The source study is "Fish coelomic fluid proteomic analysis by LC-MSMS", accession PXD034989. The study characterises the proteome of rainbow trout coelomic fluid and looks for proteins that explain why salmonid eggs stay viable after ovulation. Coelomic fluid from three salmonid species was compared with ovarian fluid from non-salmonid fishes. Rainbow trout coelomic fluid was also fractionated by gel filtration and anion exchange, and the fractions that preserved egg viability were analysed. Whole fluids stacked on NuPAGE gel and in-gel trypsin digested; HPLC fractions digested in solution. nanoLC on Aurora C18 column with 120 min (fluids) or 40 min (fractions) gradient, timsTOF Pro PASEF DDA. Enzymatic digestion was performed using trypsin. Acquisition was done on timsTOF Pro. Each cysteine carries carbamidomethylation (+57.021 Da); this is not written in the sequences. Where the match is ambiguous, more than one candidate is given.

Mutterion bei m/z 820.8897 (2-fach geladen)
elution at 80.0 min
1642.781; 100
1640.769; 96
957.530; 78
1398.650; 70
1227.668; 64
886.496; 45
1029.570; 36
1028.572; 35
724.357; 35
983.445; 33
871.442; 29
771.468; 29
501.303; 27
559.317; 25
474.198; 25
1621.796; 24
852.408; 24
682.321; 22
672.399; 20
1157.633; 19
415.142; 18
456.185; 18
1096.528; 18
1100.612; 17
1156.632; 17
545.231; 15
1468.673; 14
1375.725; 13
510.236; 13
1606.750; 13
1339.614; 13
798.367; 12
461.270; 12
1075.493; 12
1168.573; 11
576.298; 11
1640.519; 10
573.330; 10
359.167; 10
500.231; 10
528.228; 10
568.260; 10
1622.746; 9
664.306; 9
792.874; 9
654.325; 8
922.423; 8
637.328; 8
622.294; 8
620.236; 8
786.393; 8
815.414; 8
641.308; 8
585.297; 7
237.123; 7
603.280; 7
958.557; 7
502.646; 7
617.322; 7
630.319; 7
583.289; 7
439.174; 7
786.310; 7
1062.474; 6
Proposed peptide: GPFGDALMEFDGTVGK
Confidence in the match: 90%
Alternatives: none
PTMs: none
Theoretical neutral mass: 1639.7552 Da
Precursor error: +5.9 ppm
Bond coverage: 8 of 15
Measured neutral mass: 1639.765 Da
Peak identities:
* 359.17 = b4
* 456.19 = b5-H2O
* 461.27 = y5
* 474.20 = b5
* 545.23 = b6
* 576.30 = y6
* 852.41 = y8
* 983.45 = y9
* 1096.53 = y10
* 1339.61 = y13
* 1468.67 = y14-H2O
Likely interfering peptide: TYFAGAAADVLEVGVR, charge 2, m/z 819.92; its peaks: y5 559.32, y6 672.40, b7 682.32, y7 771.47, y8 886.50, y9 957.53, y10 1028.57, y12 1156.63, y13 1227.67